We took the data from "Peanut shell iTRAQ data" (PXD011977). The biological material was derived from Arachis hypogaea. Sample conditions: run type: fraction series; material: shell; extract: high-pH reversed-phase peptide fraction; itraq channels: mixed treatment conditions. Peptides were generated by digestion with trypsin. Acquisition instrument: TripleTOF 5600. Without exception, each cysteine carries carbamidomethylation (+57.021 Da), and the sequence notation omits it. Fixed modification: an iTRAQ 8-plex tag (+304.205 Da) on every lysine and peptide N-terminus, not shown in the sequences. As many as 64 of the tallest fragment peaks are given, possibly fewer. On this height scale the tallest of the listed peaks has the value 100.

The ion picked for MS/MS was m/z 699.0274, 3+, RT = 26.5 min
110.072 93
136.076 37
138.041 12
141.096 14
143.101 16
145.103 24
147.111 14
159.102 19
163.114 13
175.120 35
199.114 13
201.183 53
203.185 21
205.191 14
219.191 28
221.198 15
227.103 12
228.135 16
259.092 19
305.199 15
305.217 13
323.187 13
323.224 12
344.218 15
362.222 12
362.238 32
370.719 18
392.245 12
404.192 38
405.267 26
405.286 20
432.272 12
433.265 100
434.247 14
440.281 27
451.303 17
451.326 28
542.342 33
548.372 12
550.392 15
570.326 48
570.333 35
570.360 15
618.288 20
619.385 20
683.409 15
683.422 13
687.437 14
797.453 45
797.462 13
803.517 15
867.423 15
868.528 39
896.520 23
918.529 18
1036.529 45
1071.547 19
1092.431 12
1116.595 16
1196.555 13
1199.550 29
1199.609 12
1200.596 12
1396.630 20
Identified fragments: b2 (433.265), immonium H (110.072), b6 (797.453), a7 (868.528), y3 (404.192), immonium Y (136.076), b3 (570.333), y1 (175.120), a3 (542.342), b1 (362.238), y10 (1199.550), a2 (405.267), b7 (896.520), y5 (618.288), b5(2+) (370.719), int(LGG) (228.135), b9 (1116.595), b4 (683.409), y16(2+) (867.423)
Leading candidate: GAHLGGVYGLTFVDNDR
Probability: 0.99
Modified residues: only the fixed ones | Molecular formula: C86[13C]7H143N26[15N]O28 | Calculated monoisotopic mass: 2094.0801 Da | Explained intensity: 45% | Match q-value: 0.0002 | Measured neutral mass: 2094.060 Da | Residues whose order the peaks leave open: Y8-G9, L10-F12, V13-D14, N15-D16